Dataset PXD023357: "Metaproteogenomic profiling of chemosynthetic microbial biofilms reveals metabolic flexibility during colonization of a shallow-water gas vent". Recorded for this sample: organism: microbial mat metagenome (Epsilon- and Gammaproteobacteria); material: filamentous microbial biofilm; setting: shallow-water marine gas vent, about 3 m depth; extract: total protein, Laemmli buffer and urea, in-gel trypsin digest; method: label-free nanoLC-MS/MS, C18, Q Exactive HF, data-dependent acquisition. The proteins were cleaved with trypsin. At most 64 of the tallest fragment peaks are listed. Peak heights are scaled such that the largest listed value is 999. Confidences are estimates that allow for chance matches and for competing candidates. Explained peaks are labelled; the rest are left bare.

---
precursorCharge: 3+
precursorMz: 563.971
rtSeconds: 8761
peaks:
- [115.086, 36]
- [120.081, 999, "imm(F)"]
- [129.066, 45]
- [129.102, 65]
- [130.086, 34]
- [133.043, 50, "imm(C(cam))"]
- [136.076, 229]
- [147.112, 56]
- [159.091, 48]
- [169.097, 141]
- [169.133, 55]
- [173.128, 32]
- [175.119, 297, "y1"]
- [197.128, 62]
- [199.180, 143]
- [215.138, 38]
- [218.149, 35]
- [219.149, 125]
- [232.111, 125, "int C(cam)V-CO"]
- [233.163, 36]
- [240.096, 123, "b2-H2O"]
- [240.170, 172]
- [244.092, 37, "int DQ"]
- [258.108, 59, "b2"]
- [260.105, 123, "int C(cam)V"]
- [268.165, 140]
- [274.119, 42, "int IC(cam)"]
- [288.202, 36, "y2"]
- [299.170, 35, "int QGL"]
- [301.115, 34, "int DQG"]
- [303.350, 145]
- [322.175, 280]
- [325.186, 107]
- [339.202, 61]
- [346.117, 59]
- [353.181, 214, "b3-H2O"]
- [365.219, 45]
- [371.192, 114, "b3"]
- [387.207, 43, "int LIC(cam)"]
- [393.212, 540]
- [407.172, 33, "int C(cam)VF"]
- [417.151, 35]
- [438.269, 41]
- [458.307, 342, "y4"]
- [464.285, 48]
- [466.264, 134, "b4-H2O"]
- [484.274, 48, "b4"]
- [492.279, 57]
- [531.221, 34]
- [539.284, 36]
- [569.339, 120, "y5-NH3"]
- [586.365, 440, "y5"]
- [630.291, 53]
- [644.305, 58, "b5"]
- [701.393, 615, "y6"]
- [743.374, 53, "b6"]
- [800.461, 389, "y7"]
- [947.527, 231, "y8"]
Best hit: EQLIC(cam)VFVDQGLLR (prob. 50%); alternatively EQIIC(cam)VFVDQGLLR (prob. 50%)
The I/L forms fit the peaks equally well.
Neutral mass: 1688.891 Da